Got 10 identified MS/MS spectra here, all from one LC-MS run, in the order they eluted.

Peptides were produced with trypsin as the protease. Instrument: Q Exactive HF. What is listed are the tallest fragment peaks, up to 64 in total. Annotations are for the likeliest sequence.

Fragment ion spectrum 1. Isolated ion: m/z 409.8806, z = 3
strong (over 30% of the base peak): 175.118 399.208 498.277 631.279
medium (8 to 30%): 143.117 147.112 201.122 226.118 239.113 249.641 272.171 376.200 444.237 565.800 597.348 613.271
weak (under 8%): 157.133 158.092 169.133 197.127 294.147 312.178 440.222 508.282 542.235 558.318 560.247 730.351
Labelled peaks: 158.092 is y1-NH3, 175.118 is y1, 239.113 is b2, 249.641 is y4²⁺, 312.178 is y2, 399.208 is y3, 498.277 is y4, 542.235 is b5-H2O, 560.247 is b5, 597.348 is y5, 613.271 is b6-H2O, 631.279 is b6, 730.351 is b7
Peptide: THGYTAVVSHR
Chance of being right: 0.99
Next best: none

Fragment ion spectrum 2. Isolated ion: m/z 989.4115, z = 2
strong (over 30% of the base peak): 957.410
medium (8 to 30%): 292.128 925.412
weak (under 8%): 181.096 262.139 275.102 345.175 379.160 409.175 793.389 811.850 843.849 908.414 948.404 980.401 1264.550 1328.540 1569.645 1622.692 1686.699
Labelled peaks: 262.139 is y2, 275.102 is b2-NH3, 292.128 is b2, 345.175 is y3-CH4SO, 379.160 is b3, 409.175 is y3, 793.389 is y6, 811.850 is y15-CH4SO²⁺, 843.849 is y15²⁺, 908.414 is y7, 957.410 is parent-CH4SO²⁺, 980.401 is parent-H2O²⁺, 1264.550 is y11-CH4SO, 1328.540 is y11, 1569.645 is b14, 1622.692 is y15-CH4SO, 1686.699 is y15
Peptide: YQSAAESM(+15.99)ADDREVM(+15.99)DK
Chance of being right: 0.90
Next best: none

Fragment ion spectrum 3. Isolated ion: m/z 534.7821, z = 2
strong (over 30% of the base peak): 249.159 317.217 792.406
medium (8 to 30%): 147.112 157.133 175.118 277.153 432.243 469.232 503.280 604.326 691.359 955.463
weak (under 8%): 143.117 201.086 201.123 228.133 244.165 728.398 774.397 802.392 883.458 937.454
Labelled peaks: 147.112 is y1, 249.159 is a2, 277.153 is b2, 317.217 is y3, 432.243 is y4, 469.232 is y9-H2O²⁺, 503.280 is y5, 604.326 is y6, 691.359 is y7, 774.397 is y8-H2O, 792.406 is y8, 937.454 is y9-H2O, 955.463 is y9
Peptide: LYTSTADGIK
Chance of being right: 0.99
Next best: none

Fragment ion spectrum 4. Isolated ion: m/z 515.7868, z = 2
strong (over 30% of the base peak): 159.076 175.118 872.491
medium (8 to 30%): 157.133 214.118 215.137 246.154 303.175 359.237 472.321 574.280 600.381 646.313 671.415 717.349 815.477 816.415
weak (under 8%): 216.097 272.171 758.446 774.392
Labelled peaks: 159.076 is b2, 175.118 is y1, 216.097 is b3, 246.154 is y2, 359.237 is y3, 472.321 is y4, 600.381 is y5, 671.415 is y6, 758.446 is y7, 815.477 is y8, 872.491 is y9
Peptide: SAGGSAQLLAR
Chance of being right: 0.99
Next best: none

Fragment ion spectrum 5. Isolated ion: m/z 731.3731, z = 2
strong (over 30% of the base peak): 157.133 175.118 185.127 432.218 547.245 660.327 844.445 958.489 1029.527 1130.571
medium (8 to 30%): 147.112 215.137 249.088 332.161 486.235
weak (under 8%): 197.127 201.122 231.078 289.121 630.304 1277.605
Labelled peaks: 157.133 is a2, 175.118 is y1, 185.127 is b2, 231.078 is internal-M(+15.99)T-H2O, 249.088 is internal-M(+15.99)T, 332.161 is b3, 432.218 is y4, 486.235 is b5-H2O, 547.245 is y5, 630.304 is y12-H2O²⁺, 660.327 is y6, 844.445 is y8, 958.489 is y9, 1029.527 is y10, 1130.571 is y11, 1277.605 is y12
Peptide: AIM(+15.99)TANLALDAADR
Chance of being right: 0.99
Next best: none

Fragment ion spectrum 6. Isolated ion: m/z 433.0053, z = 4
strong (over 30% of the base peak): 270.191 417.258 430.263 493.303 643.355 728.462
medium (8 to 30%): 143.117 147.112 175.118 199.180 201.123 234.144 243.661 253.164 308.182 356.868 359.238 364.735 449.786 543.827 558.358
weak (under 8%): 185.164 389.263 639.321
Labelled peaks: 147.112 is y1, 234.144 is y2, 253.164 is b2-NH3, 270.191 is b2, 364.735 is y7²⁺, 389.263 is a3, 417.258 is b3, 430.263 is y4, 449.786 is y9²⁺, 493.303 is y10²⁺, 543.827 is y11²⁺, 558.358 is y5, 643.355 is b5, 728.462 is y7
Peptide: IRFPETSGIGIKPVSK
Chance of being right: 0.99
Next best: none

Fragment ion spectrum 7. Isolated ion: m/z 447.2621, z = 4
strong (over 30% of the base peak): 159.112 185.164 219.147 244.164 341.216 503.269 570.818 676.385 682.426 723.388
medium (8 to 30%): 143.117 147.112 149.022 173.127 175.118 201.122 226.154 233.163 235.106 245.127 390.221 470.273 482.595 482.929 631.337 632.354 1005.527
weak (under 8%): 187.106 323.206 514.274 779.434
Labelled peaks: 147.112 is y1, 173.127 is internal-SL-CO, 185.164 is a2, 201.122 is internal-SL, 226.154 is y2-H2O, 244.164 is y2, 245.127 is internal-PF, 323.206 is y3-H2O, 341.216 is y3, 390.221 is y7²⁺, 470.273 is internal-KPPF, 482.595 is y13³⁺, 482.929 is y13³⁺+i, 503.269 is y9²⁺, 682.426 is b6, 723.388 is y13²⁺, 779.434 is y7, 1005.527 is y9
Peptide: LVKPPFVPEHSLTPPK
Chance of being right: 0.90
Next best: none

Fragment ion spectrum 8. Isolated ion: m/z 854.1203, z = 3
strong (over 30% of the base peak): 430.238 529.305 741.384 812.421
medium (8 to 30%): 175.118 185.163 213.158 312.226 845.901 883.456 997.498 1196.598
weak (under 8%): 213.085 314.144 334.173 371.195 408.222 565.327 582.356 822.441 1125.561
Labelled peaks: 175.118 is y1, 185.163 is a2, 213.085 is internal-PD, 213.158 is b2, 312.226 is b3, 314.144 is internal-AQN, 371.195 is y7²⁺, 430.238 is y4, 529.305 is y5, 565.327 is b6-NH3, 582.356 is b6, 741.384 is y7, 812.421 is y8, 883.456 is y9, 997.498 is y10, 1125.561 is y11, 1196.598 is y12
Peptide: VLVVGNPANTNATIAQNAAPDVPASR
Chance of being right: 0.90
Next best: none

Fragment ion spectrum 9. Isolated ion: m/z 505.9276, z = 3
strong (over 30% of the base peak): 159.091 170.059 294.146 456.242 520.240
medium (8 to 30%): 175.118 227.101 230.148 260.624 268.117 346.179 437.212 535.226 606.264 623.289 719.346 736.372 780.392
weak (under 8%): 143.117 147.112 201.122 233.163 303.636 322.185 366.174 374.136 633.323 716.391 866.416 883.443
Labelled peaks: 147.112 is y1, 159.091 is W immonium, 227.101 is internal-PE, 230.148 is y2-CH4SO, 260.624 is y4²⁺, 294.146 is y2, 322.185 is internal-IHA, 366.174 is internal-DIH, 374.136 is internal-PEM(+15.99), 437.212 is internal-DIHA, 456.242 is y4-CH4SO, 520.240 is y4, 623.289 is b5, 633.323 is y5, 716.391 is y6-CH4SO, 736.372 is b6, 780.392 is y6, 883.443 is b7
Peptide: WDIHAIFLPEM(+15.99)K
Chance of being right: 0.99
Next best: none

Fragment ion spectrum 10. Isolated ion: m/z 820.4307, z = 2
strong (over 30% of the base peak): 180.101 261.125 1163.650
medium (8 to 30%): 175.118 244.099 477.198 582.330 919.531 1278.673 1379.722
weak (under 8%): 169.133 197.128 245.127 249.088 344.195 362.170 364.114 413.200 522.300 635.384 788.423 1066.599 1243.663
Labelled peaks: 175.118 is y1, 197.128 is b2-CH4SO, 245.127 is internal-PF, 249.088 is internal-M(+15.99)T, 261.125 is b2, 344.195 is internal-PFV, 362.170 is b3, 364.114 is internal-M(+15.99)TD, 413.200 is b4-CH4SO, 477.198 is b4, 522.300 is y4, 582.330 is y10²⁺, 635.384 is y5, 788.423 is parent-CH4SO²⁺, 919.531 is y8, 1066.599 is y9, 1163.650 is y10, 1278.673 is y11, 1379.722 is y12
Peptide: LM(+15.99)TDPFVGQLTFVR
Chance of being right: 0.99
Next best: none